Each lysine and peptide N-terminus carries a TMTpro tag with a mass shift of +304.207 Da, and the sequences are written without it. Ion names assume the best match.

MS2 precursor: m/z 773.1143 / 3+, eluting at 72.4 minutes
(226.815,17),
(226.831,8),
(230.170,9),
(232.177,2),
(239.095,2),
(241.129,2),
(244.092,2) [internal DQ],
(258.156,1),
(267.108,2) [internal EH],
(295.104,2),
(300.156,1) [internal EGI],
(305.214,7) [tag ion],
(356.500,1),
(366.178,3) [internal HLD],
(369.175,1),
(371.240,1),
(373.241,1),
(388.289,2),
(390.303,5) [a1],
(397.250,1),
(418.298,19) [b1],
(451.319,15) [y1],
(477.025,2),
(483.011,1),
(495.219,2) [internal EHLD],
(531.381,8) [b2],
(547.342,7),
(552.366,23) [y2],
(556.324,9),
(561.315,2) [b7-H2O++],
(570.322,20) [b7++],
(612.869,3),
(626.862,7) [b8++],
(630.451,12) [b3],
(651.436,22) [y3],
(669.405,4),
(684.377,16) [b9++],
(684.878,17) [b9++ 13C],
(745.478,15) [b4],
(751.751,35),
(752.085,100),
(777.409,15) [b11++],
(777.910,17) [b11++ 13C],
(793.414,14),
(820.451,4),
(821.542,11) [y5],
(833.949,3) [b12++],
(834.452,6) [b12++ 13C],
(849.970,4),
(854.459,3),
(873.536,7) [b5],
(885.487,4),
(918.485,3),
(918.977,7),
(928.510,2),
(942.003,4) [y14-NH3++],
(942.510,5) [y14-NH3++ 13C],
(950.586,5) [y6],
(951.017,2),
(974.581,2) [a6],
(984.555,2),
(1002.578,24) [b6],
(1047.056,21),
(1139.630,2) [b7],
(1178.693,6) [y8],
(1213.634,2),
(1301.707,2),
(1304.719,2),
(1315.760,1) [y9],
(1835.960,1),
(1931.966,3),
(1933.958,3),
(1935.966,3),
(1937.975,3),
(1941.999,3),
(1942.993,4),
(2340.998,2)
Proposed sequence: ILVDQEHLDEGIVTK (confidence 99%)
Mods: only the fixed ones | Calculated mass: 2316.3186 Da | Intensity explained: 50% | Bond coverage: 14 of 14 | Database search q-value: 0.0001 | Residues the ladder does not order: none

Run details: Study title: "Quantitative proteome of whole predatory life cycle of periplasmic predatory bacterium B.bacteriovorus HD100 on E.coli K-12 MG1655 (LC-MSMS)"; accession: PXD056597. Sample source (organism): Bdellovibrio bacteriovorus HD100. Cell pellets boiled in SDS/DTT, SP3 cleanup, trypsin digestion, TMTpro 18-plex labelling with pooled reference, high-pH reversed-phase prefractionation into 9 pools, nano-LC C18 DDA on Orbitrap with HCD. Experimental condition: strain: HD100 and K-12 MG1655; material: cell pellet; genotype: wild type; medium: Ca/HEPES buffer. The enzyme used for digestion was trypsin. The instrument used was Orbitrap Fusion Lumos.